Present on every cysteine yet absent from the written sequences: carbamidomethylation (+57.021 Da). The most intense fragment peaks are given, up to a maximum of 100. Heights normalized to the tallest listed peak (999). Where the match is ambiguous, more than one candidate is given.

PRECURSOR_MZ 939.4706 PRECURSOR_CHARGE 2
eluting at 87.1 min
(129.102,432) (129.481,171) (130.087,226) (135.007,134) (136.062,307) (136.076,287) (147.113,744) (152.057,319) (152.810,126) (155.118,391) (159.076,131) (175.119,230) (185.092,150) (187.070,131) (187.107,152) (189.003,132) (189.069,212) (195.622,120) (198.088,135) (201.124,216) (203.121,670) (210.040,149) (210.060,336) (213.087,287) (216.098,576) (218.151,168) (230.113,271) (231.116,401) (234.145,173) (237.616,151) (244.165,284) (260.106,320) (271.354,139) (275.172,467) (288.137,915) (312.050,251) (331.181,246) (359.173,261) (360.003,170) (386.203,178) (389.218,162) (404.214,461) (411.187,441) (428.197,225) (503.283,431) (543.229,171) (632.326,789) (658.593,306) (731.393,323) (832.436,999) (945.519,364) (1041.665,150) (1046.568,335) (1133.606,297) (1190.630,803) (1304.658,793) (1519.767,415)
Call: VMGASQNGSTITVEVEGAK
Assignment confidence: 99%
Runners-up: -
Chemical formula: C77H132N22O30S
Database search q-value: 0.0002
Protein: Dihydrolipoyl dehydrogenase, mitochondrial (dld-1, O17953)
Position in protein: 264-282
Species: Caenorhabditis elegans
Stretches of unproven order: V1-M2, S5-Q6
Annotation: y1 (147.113), y2 (218.151), y3 (275.172), y4 (404.214), y5 (503.283), y6 (632.326), y7 (731.393), y8 (832.436), y9 (945.519), y10 (1046.568), y11 (1133.606), y12 (1190.630), y13 (1304.658), y15 (1519.767), b2 (231.116), b3 (288.137), b4 (359.173), y1-H2O (129.102), y1-NH3 (130.087), y2-NH3 (201.124), y4-H2O (386.203), b5-H2O (428.197), a2 (203.121), a4 (331.181), int AS (159.076), int EG (187.070), int MG (189.069), int SQ-H2O (198.088), int SQ (216.098), int MGA (260.106)

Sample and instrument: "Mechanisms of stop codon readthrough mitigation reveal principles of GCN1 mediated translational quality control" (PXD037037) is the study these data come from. The study covers Caenorhabditis elegans and Homo sapiens. Proteins were subjected to digestion with trypsin. Fragment spectra were generated by HCD and measured on Q Exactive HF.